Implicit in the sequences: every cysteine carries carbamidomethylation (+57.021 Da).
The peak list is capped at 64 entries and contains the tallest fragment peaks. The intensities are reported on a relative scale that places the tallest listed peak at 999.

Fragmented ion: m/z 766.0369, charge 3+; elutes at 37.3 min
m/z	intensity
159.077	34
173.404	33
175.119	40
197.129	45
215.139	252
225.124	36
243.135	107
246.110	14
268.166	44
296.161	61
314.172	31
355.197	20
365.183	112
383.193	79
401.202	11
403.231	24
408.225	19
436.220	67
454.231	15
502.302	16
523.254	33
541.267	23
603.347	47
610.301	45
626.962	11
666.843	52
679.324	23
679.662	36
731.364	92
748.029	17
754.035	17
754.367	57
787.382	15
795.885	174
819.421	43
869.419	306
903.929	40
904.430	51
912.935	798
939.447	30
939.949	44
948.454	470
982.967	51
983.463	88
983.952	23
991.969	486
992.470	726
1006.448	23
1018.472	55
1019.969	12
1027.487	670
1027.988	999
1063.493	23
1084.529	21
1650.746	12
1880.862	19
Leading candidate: ELASASFEELRDESQ(+0.98)TVIDR - good, 90%
Mods: deamidation on Q15; Precursor error: +1.0 ppm; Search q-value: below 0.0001; Protein: Uncharacterized protein (FEAC_21220, A0A0D8FS95)
Peak identities: y1 175.119; y3 403.231; y4 502.302; y5 603.347; y7 819.421; y9 1063.493; y10++ 610.301; y11++ 666.843; y12++ 731.364; y13++ 795.885; y14++ 869.419; y15++ 912.935; y17++ 991.969; y18++ 1027.487; b2 243.135; b3 314.172; b4 401.202; y15-H2O++ 903.929; y15-NH3++ 904.430; y16-H2O++ 939.447; y16-NH3++ 939.949; y17-H2O++ 982.967; y17-NH3++ 983.463; b2-H2O 225.124; b3-H2O 296.161; b4-H2O 383.193; b5-H2O 454.231; b6-H2O 541.267; a2 215.139; internal-AS 159.077; internal-SAS 246.110; y17++ 13C 992.470; y18++ 13C 1027.988

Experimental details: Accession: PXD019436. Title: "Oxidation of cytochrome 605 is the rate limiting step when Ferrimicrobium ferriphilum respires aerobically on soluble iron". Taxon: Ferrimicrobium acidiphilum DSM 19497. Experimental condition: strain: DSM 19497; material: cells. Proteolysis was carried out with trypsin. The spectra come from Orbitrap Fusion, and fragmentation was by HCD.